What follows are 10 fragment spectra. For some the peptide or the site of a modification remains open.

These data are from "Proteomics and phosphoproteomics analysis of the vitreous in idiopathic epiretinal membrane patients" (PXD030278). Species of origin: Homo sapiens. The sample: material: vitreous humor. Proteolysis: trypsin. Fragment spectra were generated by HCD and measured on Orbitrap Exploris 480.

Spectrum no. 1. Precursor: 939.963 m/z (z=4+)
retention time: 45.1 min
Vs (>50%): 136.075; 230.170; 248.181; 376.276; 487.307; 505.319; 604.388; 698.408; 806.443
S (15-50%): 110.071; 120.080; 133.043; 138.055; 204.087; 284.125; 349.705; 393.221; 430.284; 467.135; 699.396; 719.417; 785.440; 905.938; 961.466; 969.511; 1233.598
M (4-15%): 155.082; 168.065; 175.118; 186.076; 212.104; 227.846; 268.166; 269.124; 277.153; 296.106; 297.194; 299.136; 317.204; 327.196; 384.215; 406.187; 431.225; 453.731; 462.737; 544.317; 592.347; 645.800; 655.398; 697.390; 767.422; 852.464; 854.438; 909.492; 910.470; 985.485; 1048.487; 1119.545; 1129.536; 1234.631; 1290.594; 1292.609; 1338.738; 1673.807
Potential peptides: unidentified

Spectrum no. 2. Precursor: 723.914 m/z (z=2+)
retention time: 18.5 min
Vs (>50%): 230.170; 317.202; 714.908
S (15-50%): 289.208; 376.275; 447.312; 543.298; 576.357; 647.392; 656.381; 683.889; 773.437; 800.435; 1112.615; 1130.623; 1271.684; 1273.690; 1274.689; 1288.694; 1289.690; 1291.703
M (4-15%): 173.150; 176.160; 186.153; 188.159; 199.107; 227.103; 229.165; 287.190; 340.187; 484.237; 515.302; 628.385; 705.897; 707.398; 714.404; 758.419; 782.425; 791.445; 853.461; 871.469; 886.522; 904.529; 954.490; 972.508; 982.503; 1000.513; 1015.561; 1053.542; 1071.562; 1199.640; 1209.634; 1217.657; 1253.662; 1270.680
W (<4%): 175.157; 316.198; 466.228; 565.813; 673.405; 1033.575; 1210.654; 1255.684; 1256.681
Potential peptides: unidentified

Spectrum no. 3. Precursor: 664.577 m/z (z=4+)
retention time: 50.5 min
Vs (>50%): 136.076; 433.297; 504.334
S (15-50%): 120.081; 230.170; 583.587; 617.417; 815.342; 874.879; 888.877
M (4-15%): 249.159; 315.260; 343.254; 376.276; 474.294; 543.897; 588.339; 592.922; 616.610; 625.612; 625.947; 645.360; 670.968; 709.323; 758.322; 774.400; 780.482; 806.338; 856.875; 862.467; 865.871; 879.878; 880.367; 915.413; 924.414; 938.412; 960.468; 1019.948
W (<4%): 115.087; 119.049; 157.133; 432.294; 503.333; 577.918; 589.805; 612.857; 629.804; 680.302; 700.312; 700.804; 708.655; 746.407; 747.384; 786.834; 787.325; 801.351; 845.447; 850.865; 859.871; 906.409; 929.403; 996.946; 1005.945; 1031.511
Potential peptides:
* [+229.1629]-IMNGEADAMSLDGGFVYIAGK[+229.1629] with a calcium ion in place of two protons (+37.947 Da); the site is not settled - 0.90
Protein's organism: Homo sapiens
Ions assigned:
120.081 imm(F)
136.076 imm(Y)
230.170 cleaved tag
315.260 a1
343.254 b1
376.276 y1
433.297 y2
474.294 b2
504.334 y3
588.339 b3
617.417 y4
645.360 b4
746.407 a5
747.384 y12 2+
774.400 b5
780.482 y5
845.447 b6
960.468 b7
1031.511 b8

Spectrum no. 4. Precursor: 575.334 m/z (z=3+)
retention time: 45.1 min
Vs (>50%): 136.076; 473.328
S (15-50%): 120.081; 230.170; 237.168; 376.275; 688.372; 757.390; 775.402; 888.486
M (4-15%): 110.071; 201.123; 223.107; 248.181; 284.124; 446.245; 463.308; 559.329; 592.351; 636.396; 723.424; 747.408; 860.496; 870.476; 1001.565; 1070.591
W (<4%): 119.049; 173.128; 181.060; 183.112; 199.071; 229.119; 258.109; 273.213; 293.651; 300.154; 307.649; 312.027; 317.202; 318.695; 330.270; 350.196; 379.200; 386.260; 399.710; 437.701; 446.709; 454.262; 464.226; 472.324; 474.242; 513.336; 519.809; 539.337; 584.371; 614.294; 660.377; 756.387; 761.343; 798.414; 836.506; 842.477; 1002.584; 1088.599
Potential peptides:
* [+229.1629]-TN[+0.9840]LESILSYPK[+229.1629] - 0.98
Protein's organism: Homo sapiens
Ions assigned:
136.076 imm(Y)
173.128 internal-SI-CO
183.112 internal-SI-H2O
201.123 internal-SI
229.119 internal-N[+0.9840]L
230.170 cleaved tag
237.168 y2 2+
376.275 y1
446.245 b2
473.328 y2
559.329 b3
636.396 y3
660.377 a4
688.372 b4
723.424 y4
747.408 a5
757.390 b5-H2O
775.402 b5
836.506 y5
860.496 a6
870.476 b6-H2O
888.486 b6
1001.565 b7
1070.591 b8-H2O
1088.599 b8

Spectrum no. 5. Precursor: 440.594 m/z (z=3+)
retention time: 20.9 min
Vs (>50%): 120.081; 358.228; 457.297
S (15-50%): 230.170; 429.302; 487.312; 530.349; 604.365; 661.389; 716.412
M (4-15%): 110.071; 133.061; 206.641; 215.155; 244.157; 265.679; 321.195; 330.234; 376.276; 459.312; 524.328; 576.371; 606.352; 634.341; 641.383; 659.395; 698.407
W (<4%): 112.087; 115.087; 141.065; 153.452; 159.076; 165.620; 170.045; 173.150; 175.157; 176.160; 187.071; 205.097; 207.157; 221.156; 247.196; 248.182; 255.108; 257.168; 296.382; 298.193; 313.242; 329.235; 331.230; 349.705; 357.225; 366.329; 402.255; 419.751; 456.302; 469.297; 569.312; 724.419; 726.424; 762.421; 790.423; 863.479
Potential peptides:
* [+229.1629]-QVFGEAT[-18.0106]K[+229.1629] - 0.90
Protein's organism: Homo sapiens
Ions assigned:
120.081 imm(F)
159.076 internal-GE-CO
187.071 internal-GE
205.097 internal-FG
221.156 y2-H2O 2+
230.170 cleaved tag
257.168 y3-NH3 2+
265.679 y3 2+
321.195 y4-H2O 2+
330.234 a1
349.705 y5-H2O 2+
358.228 b1
376.276 y1
429.302 a2
457.297 b2
459.312 y2
530.349 y3
576.371 a3
604.365 b3
641.383 y4-H2O
659.395 y4
661.389 b4
698.407 y5-H2O
716.412 y5
790.423 b5
863.479 y6

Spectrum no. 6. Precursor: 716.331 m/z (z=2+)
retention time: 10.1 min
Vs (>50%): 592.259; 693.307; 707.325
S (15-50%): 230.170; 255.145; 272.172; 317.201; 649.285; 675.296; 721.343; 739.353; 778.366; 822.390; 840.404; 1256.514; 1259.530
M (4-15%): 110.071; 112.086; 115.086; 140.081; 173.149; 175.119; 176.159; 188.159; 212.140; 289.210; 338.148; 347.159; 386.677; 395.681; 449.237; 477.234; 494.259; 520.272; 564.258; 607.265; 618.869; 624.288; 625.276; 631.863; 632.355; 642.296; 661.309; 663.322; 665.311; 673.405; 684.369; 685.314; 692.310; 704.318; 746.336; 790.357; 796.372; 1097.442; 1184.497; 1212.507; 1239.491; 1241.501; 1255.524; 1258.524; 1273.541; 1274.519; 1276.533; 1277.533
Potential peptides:
* [+229.1629]-SC[+57.0215]DTPPP[+15.9949]C[+57.0215]PR - 0.40
* [+229.1629]-SC[+57.0215]DTPP[+15.9949]PC[+57.0215]PR - 0.35
Localization is not certain.
Ions assigned (first sequence):
112.086 imm(R-NH3)
175.119 y1
230.170 cleaved tag
255.145 y2-NH3
272.172 y2
289.210 a1
317.201 b1
449.237 a2
477.234 b2
564.258 a3
592.259 b3
625.276 y5-NH3
642.296 y5
665.311 a4
675.296 b4-H2O
693.307 b4
707.325 p-H2O 2+
739.353 y6
790.357 b5
822.390 y7-H2O
840.404 y7
1097.442 y9-H2O

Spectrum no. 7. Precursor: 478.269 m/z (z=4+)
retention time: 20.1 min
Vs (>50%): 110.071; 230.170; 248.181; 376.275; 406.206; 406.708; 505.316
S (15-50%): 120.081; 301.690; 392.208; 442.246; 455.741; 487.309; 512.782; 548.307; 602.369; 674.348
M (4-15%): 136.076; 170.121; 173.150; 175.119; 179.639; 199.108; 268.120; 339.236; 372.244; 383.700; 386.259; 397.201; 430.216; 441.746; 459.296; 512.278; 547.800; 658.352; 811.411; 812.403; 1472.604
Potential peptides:
* [+229.1629]-H[+15.9949]YQHVLAVDPEK[+229.1629] - 0.60
* [+229.1629]-HYQH[+15.9949]VLAVDPEK[+229.1629] - 0.10
Localization is not certain.
Ions assigned (first sequence):
110.071 imm(H)
136.076 imm(Y)
230.170 cleaved tag
301.690 y3 2+
376.275 y1
397.201 b4-H2O 2+
406.206 b4 2+
455.741 b5 2+
487.309 y2-H2O
505.316 y2
512.278 b6 2+
547.800 b7 2+
602.369 y3
674.348 b3
811.411 b4

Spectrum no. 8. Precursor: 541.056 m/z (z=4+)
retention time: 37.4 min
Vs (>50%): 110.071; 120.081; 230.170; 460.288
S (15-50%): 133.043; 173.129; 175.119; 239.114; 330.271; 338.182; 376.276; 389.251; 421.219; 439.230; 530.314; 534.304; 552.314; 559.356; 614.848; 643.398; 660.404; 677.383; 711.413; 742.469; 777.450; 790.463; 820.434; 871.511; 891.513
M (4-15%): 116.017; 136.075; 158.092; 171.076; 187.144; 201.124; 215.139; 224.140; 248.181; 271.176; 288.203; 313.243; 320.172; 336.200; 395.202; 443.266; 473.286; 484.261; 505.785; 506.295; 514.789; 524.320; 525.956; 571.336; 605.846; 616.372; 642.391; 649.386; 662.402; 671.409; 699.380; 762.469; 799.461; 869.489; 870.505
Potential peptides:
* SLHTLFGDK[+229.1629]LC[+57.0215]TVATLR - 0.99
Protein's organism: Homo sapiens
Ions assigned:
110.071 imm(H)
120.081 imm(F)
133.043 imm(C(cam))
158.092 y1-NH3
173.129 a2
175.119 y1
187.144 internal-TL-CO
201.124 b2
215.139 internal-TL
230.170 cleaved tag
239.114 internal-HT
271.176 y2-NH3
288.203 y2
320.172 b3-H2O
338.182 b3
389.251 y3
421.219 b4-H2O
439.230 b4
443.266 y4-NH3
460.288 y4
524.320 a5
530.314 internal-GDK[+229.1629]
534.304 b5-H2O
552.314 b5
559.356 y5
605.846 b9-H2O 2+
614.848 b9 2+
642.391 y6-H2O
643.398 internal-GDK[+229.1629]L
660.404 y6
677.383 internal-FGDK[+229.1629]
699.380 b6
820.434 y7

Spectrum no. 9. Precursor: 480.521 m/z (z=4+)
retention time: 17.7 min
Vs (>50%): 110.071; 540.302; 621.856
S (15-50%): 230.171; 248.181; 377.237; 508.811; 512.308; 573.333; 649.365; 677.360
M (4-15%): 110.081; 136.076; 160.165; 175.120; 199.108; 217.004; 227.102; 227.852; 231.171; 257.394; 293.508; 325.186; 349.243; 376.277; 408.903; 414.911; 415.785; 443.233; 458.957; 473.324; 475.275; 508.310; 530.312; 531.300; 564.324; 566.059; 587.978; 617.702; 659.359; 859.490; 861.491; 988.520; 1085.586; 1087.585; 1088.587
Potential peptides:
* [+229.1629]-FYHPEK[+229.1629]ED[-18.0106]GK[+229.1629] - 0.75
* [+229.1629]-FYHPEK[+229.1629]E[-18.0106]DGK[+229.1629] - 0.15
Localization is not certain.
Protein's organism: Homo sapiens
Ions assigned (first sequence):
110.071 imm(H)
136.076 imm(Y)
199.108 internal-PE-CO
227.102 internal-PE
230.171 cleaved tag
349.243 a1
376.277 y1
377.237 b1
414.911 y7 3+
443.233 b5-H2O 2+
508.811 y5 2+
512.308 a2
530.312 y3
540.302 b2
564.324 y6-H2O 2+
573.333 y6 2+
621.856 y7 2+
649.365 a3
659.359 y4
677.360 b3

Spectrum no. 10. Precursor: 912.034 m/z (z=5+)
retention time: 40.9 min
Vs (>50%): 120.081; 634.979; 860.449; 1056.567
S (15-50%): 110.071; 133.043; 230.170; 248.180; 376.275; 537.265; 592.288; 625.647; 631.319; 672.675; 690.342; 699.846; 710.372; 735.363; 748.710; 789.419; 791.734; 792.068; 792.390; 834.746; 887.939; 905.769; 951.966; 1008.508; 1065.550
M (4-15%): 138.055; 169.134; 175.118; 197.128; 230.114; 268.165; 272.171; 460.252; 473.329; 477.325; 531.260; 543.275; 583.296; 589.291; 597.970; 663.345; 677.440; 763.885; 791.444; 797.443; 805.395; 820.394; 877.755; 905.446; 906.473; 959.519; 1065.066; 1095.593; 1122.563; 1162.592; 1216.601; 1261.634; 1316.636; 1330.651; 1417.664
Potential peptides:
* [+229.1629]-EGDK[+229.1629]EEDHAGTFQIIDEEETQFMSNC[+57.0215]PVAVTESTPR picked at isotope +1 - 0.98
Protein's organism: Homo sapiens
Ions assigned:
110.071 imm(H)
120.081 imm(F)
133.043 imm(C(cam))
169.134 internal-PV-CO
175.118 y1
197.128 internal-PV
230.114 internal-TQ
230.170 cleaved tag
268.165 internal-PVA
272.171 y2
460.252 y4
531.260 b3
543.275 b11 3+
589.291 y5
592.288 b12 3+
631.319 b7 2+
634.979 b13 3+
672.675 b14 3+
690.342 y6
699.846 b8 2+
710.372 b15 3+
735.363 b9 2+
748.710 b16 3+
763.885 b10 2+
789.419 y7
791.734 b17 3+
792.068 b17 3+ isotope
805.395 b11-H2O 2+
834.746 b18 3+
860.449 y8
877.755 b19 3+
887.939 b12 2+
951.966 b13 2+
959.519 y9
1008.508 b14 2+
1056.567 y10
1065.066 b15 2+
1122.563 b16 2+
1216.601 y11
1261.634 b7
1330.651 y12
1417.664 y13